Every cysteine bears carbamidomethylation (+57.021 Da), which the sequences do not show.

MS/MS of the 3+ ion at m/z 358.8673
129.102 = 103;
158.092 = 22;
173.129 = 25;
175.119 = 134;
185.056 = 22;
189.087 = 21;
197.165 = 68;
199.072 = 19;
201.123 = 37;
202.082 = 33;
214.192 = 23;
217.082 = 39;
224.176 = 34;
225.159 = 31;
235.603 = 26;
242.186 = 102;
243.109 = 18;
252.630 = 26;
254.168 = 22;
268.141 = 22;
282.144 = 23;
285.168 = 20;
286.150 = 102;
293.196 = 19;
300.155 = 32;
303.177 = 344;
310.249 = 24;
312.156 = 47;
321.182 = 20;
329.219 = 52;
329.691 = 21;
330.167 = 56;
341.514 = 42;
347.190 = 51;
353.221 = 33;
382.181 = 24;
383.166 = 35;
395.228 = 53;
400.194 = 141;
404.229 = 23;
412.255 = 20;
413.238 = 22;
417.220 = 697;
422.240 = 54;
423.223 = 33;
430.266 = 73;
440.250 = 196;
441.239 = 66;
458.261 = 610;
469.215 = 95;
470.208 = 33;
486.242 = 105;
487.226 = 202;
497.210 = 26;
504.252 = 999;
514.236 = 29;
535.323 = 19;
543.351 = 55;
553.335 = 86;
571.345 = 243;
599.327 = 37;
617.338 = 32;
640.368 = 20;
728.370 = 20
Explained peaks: [(504.252, "y4"), (417.220, "y3"), (458.261, "b4"), (303.177, "y2"), (571.345, "b5"), (487.226, "y4-17"), (440.250, "b4-18"), (400.194, "y3-17"), (175.119, "y1"), (486.242, "y4-18"), (286.150, "y2-17"), (242.186, "b2"), (553.335, "b5-18"), (430.266, "a4"), (441.239, "b4-17"), (330.167, "internal LSE"), (543.351, "a5"), (329.219, "b3"), (312.156, "internal LSE-18"), (217.082, "internal SE"), (599.327, "y5-18"), (201.123, "internal LS"), (224.176, "b2-18"), (202.082, "internal SN"), (617.338, "y5"), (225.159, "b2-17"), (252.630, "y4^2"), (173.129, "internal LS-28"), (214.192, "a2"), (158.092, "y1-17"), (329.691, "b6^2"), (189.087, "internal SE-28"), (728.370, "y6-18"), (640.368, "b6-18"), (321.182, "b6-17^2"), (285.168, "y2-18"), (199.072, "internal SE-18"), (243.109, "internal NQ")]
Ranked matches:
1) KLSELSNQR - 99%
Molecular formula: C44H79N15O16; Calculated monoisotopic mass: 1073.5829 Da; Error: -2.6 ppm; Intensity explained: 83%; Bond coverage: 7 of 8; From protein: DNA-binding protein SMUBP-2 (IGHMBP2, P38935); Neutral mass: 1073.580 Da

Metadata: The sample was obtained from Homo sapiens. The enzyme used for digestion was trypsin. Fragmentation mode: HCD.